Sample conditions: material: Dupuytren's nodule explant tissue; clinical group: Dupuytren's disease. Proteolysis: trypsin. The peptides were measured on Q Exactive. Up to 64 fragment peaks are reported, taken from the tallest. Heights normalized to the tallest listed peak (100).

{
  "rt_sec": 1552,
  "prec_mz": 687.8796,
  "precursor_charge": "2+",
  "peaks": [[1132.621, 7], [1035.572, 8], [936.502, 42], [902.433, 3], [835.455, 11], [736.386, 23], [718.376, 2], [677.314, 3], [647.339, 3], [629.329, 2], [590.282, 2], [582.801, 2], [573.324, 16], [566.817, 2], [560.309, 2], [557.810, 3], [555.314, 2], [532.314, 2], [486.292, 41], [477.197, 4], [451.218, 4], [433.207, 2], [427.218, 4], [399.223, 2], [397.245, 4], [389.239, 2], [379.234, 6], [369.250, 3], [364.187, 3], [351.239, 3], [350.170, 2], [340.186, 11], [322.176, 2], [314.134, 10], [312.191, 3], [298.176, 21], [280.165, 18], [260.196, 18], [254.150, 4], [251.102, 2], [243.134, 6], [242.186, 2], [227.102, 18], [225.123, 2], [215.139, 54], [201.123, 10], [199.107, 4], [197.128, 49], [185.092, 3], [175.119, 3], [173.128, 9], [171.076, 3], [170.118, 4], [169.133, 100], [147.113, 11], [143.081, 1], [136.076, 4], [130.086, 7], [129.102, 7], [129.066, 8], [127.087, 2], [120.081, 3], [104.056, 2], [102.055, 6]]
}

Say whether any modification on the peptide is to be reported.
The answer is no.

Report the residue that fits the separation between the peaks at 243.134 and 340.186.
Peak-to-peak difference 97.052; matches proline (P), residue mass 97.053.

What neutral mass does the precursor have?
That works out to 1373.745 Da: (m/z − 1.00728) × 2.

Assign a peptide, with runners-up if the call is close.
EIPVTVYSPEIK - 99%

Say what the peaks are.
| m/z | ion |
|---|---|
| 147.11 | y1 +K |
| 260.20 | y2 +I |
| 389.24 | y3 +E |
| 486.29 | y4 +P |
| 573.32 | y5 +S |
| 736.39 | y6 +Y |
| 835.46 | y7 +V |
| 936.50 | y8 +T |
| 1035.57 | y9 +V |
| 1132.62 | y10 +P |
| 566.82 | y10²⁺ |
| 243.13 | b2 +EI |
| 340.19 | b3 +P |
| 129.10 | y1-H2O |
| 130.09 | y1-NH3 |
| 242.19 | y2-H2O |
| 555.31 | y5-H2O |
| 718.38 | y6-H2O |
| 557.81 | y10-H2O²⁺ |
| 225.12 | b2-H2O |
| 322.18 | b3-H2O |
| 102.06 | a1 |
| 215.14 | a2 |
| 312.19 | a3 |
| 169.13 | int. PV-CO |
| 173.13 | int. VT-CO |
| 185.09 | int. SP |
| 197.13 | int. PV |
| 199.11 | int. PE-CO |
| 201.12 | int. VT |
| 227.10 | int. PE |
| 251.10 | int. YS |
| 280.17 | int. PVT-H2O |
| 298.18 | int. PVT |
| 314.13 | int. SPE |
| 350.17 | int. VYS |
| 364.19 | int. TVY |
| 397.25 | int. PVTV |
| 427.22 | int. SPEI |
| 451.22 | int. TVYS |
| 477.20 | int. YSPE |
| 560.31 | int. PVTVY |
| 647.34 | int. PVTVYS |
| 136.08 | imm(Y) |

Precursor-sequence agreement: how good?
theoretical_mz=687.8794; error=+0.3 ppm.

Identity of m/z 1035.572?
The identity of the m/z 1035.572 peak is y9: the last 9 residues (VTVYSPEIK), charge 1+.

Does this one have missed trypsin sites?
It has none.